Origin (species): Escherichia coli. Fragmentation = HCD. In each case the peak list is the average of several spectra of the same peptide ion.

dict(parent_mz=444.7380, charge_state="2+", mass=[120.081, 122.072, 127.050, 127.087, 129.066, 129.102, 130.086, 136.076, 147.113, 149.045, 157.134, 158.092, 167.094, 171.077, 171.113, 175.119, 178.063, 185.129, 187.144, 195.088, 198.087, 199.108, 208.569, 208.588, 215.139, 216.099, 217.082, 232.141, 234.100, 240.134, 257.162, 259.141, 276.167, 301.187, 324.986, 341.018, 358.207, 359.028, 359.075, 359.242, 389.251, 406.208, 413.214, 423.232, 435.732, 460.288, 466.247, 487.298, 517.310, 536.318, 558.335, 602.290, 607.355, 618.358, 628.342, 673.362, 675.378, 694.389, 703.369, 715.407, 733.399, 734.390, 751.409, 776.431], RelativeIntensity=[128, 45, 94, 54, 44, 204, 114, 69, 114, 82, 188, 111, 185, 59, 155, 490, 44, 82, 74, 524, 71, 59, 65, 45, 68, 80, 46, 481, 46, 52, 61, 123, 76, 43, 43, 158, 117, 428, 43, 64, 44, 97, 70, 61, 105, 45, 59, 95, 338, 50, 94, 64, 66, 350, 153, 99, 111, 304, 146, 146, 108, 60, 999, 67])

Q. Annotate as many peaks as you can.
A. 175.119 [y1 +R]; 276.167 [y2 +T]; 423.232 [y3 +F]; 536.318 [y4 +L]; 607.355 [y5 +A]; 694.389 [y6 +S]; 751.409 [y7 +G]; 195.088 [b2 +HG]; 466.247 [b5 +SAL]; 158.092 [y1-NH3]; 259.141 [y2-NH3]; 406.208 [y3-NH3]; 733.399 [y7-H2O]; 734.390 [y7-NH3]; 167.094 [a2]; 435.732 [precursor-H2O^2]; 157.134 [internal AL-CO]; 185.129 [internal AL]; 198.087 [internal GSA-H2O]; 216.099 [internal GSA]; 120.081 [imm(F)]

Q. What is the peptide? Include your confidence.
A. HGSALFTR - very strong, 99%

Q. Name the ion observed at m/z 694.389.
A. m/z 694.389 is y6: the last 6 residues (SALFTR), charge 1+.